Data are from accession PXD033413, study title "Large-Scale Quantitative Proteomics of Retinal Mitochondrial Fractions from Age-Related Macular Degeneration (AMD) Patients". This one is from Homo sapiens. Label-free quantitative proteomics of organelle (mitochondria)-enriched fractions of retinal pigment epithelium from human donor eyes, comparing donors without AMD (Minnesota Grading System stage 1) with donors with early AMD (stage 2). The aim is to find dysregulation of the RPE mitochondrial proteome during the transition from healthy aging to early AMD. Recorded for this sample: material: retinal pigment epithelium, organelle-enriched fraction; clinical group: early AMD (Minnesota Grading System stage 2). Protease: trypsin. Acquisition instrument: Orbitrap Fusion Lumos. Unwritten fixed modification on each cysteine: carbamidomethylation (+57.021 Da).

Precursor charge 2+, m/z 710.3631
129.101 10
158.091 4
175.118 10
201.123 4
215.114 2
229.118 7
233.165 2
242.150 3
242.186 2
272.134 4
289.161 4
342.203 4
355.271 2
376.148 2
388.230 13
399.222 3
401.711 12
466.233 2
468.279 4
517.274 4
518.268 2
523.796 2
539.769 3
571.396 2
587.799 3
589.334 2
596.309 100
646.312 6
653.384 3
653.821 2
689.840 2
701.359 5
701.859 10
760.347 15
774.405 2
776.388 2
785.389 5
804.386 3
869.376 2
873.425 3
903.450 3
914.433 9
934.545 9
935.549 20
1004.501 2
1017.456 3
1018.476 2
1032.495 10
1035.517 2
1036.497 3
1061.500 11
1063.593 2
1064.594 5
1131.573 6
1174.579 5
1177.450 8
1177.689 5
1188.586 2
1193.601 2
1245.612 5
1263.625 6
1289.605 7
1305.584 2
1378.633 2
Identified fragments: 158.091 = y1-17, 175.118 = y1, 201.123 = a2, 215.114 = y2-17, 229.118 = b2, 272.134 = y3-17, 289.161 = y3, 342.203 = b3, 388.230 = y4, 401.711 = y7(2+), 466.233 = y8(2+), 517.274 = y5, 539.769 = y9(2+), 587.799 = y10-17(2+), 596.309 = y10(2+), 646.312 = y6, 653.821 = y11(2+), 701.359 = precursor-18(2+), 701.859 = precursor-17(2+), 774.405 = b6, 785.389 = y7-17, 903.450 = b7, 914.433 = y8-17, 1004.501 = a8, 1032.495 = b8, 1061.500 = y9-17, 1131.573 = b9, 1174.579 = y10-17, 1188.586 = b10, 1245.612 = b11, 1289.605 = y11-17
Proposed peptide: IDLFEREEVGGR - very strong
Formula: C61H98N18O21 | Calculated monoisotopic mass: 1418.7154 Da | Explained intensity: 66% | Bond coverage: 11 of 11 | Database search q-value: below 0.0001 | Protein's organism: Homo sapiens | Precursor neutral mass: 1418.712 Da